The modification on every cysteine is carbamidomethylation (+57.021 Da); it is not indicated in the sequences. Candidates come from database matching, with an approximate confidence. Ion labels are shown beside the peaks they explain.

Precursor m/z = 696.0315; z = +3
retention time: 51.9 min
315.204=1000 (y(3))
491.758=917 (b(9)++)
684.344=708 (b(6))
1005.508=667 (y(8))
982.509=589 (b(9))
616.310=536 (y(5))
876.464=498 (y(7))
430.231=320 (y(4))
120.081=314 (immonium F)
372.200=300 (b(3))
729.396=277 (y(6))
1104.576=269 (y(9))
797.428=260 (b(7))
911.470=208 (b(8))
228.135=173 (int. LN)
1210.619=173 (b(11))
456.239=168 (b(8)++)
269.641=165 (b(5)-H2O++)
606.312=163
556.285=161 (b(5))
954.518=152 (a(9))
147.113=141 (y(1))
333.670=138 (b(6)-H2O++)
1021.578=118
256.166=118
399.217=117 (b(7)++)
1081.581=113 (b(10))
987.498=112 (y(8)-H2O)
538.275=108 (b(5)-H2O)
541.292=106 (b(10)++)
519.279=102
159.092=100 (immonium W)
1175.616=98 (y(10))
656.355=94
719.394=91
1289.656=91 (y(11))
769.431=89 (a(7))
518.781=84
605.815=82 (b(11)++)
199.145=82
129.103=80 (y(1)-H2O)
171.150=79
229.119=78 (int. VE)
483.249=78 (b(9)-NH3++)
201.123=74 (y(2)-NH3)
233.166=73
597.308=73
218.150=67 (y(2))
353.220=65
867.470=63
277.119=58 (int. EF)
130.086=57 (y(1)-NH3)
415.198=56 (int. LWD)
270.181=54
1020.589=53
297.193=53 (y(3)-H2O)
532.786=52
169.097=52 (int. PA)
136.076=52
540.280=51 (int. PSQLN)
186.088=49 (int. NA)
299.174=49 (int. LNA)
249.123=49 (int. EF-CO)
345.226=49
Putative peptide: RTNPSQLNAVEFLWDPAK - 0.99
PTMs: none; Elemental formula: C94H144N26O28; Calculated mass: 2085.0643 Da; Precursor mass error: +4.0 ppm; Matched intensity: 87%; Cleavages seen: 14 of 17; Protein match: Upstream-binding protein 1 (UBP1, Q9NZI7)

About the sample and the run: Species: Homo sapiens. Fragment ions were generated by HCD.